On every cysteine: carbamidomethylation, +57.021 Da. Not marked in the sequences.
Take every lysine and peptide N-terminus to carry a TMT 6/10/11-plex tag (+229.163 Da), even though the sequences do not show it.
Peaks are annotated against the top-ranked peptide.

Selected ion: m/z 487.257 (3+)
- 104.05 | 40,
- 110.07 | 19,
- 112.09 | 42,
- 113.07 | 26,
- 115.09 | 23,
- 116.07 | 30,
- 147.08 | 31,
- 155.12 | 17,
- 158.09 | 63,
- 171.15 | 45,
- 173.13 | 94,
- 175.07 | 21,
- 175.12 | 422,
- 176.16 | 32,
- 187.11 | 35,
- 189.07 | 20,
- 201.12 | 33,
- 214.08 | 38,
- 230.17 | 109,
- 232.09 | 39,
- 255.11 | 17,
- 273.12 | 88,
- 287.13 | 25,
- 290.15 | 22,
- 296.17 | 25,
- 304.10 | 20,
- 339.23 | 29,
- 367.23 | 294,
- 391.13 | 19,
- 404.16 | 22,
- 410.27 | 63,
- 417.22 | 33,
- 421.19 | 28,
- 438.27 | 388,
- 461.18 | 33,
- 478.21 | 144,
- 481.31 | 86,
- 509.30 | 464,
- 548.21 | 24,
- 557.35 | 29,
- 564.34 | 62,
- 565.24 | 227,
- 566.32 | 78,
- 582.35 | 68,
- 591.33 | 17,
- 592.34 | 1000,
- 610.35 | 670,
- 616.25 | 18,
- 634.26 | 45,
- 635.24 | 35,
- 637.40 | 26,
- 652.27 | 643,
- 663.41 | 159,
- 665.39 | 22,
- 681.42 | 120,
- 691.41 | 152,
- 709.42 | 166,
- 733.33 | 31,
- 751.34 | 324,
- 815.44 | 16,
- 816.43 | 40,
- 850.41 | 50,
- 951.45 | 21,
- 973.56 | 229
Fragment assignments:
175.12: y1 +R
290.15: y2 +D
421.19: y3 +M
478.21: y4 +G
565.24: y5 +S
652.27: y6 +S
751.34: y7 +V
850.41: y8 +V
951.45: y9 +T
367.23: b1 +H
438.27: b2 +A
509.30: b3 +A
610.35: b4 +T
709.42: b5 +V
158.09: y1-NH3
273.12: y2-NH3
404.16: y3-NH3
461.18: y4-NH3
548.21: y5-NH3
634.26: y6-H2O
635.24: y6-NH3
733.33: y7-H2O
592.34: b4-H2O
691.41: b5-H2O
339.23: a1
410.27: a2
481.31: a3
582.35: a4
681.42: a5
147.08: int SS-CO
173.13: int TV-CO
175.07: int SS
187.11: int VS
189.07: int GM
201.12: int TV
214.08: int SSG-H2O
232.09: int SSG
304.10: int GMD
391.13: int SGMD
104.05: imm(M)
110.07: imm(H)
112.09: imm(R-NH3)
230.17: whole tag
Proposed peptide: HAATVVSSGMDR - firm
Chemical formula: C57[13C]4H103N18[15N]O20S
Calculated monoisotopic mass: 1458.7452 Da
Explained intensity: 87%
Backbone bonds with an ion: 11 of 11
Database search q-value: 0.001
Source protein: Pre-mRNA-processing factor 19 (NEMVEDRAFT_v1g199033, A7RLW2)
Position in protein: 490-501
Taxon: Nematostella vectensis
Order not fixed by the main ion series: none

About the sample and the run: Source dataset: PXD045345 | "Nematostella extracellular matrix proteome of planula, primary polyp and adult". organism=Nematostella vectensis. Sample details: material: decellularized mesoglea (extracellular matrix). The digest was prepared with trypsin. Source instrument: Q Exactive.